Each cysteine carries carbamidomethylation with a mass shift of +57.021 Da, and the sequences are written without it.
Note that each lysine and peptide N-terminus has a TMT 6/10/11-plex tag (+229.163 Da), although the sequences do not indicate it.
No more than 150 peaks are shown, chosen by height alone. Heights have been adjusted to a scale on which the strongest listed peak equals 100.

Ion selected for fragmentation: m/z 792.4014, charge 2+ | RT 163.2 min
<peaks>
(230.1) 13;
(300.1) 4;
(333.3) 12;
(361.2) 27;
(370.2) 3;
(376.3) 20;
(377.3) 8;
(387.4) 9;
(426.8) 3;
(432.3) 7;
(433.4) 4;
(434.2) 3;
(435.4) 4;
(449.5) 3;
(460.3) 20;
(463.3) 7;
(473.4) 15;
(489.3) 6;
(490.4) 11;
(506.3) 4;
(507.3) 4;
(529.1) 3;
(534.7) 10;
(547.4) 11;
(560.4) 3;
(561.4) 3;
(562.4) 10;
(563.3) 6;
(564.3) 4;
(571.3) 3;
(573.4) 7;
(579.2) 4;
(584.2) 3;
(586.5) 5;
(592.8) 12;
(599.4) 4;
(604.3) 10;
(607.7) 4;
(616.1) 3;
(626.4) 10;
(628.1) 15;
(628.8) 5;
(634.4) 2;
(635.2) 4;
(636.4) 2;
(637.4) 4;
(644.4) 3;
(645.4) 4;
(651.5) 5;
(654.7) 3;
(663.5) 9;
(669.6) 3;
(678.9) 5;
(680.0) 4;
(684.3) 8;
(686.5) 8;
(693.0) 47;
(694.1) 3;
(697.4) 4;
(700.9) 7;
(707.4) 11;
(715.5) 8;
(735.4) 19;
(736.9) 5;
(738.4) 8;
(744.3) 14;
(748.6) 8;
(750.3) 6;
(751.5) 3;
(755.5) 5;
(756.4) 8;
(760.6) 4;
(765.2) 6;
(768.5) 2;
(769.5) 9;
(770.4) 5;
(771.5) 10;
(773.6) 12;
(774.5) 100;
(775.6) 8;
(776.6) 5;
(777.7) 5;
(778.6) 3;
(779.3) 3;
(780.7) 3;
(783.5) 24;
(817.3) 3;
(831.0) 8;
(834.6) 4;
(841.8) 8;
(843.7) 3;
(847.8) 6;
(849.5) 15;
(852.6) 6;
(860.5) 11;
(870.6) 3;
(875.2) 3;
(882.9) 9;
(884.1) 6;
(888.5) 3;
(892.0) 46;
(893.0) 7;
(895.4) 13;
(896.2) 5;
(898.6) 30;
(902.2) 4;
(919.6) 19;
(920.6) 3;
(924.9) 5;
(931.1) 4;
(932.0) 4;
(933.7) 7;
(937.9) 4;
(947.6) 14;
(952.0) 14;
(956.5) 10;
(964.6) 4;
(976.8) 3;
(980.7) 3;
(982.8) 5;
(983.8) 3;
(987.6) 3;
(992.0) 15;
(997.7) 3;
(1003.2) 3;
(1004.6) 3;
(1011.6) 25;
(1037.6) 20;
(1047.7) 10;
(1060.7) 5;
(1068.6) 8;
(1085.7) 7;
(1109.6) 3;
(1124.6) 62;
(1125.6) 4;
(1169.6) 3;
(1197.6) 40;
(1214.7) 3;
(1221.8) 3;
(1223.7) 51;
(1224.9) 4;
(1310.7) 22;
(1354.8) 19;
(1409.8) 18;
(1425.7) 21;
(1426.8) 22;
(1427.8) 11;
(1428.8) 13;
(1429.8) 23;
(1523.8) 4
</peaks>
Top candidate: TEILDYCPSTR (90%)
Modified residues: only the fixed ones
Intensity explained: 14%
Bond coverage: 6 of 10
From protein: Rho-related GTP-binding protein Rho6 (RND1, Q92730)
Residues: 109-119
Species: Homo sapiens
Measured neutral mass: 1582.788 Da
Residues whose order the peaks leave open: T1-E2, D5-Y6, C7-P8, S9-T10
Labelled peaks:
1124.6 y9
898.6 y7
1011.6 y8
460.3 y4 or b2
1409.8 b10
773.6 a5
686.5 b4
432.3 a2
573.4 b3
1125.6 y9 13C
964.6 b6
1221.8 b8

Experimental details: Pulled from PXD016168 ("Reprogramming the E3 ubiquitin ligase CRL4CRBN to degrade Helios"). The origin of the sample is Homo sapiens. Recorded for this sample: run type: fraction series; strain: Jurkat; material: cells; health: T-cell acute lymphoblastic leukemia cell line; time: 4 hours; tmt channels: vehicle (DMSO) x3, ALV1 1 µM, ALV2 1 µM; fraction: 10. The proteins were cleaved with trypsin. Peptides were fragmented with CID and the spectra were recorded on Orbitrap Fusion Lumos. Fragment masses are of low resolution, good to about 0.5 m/z.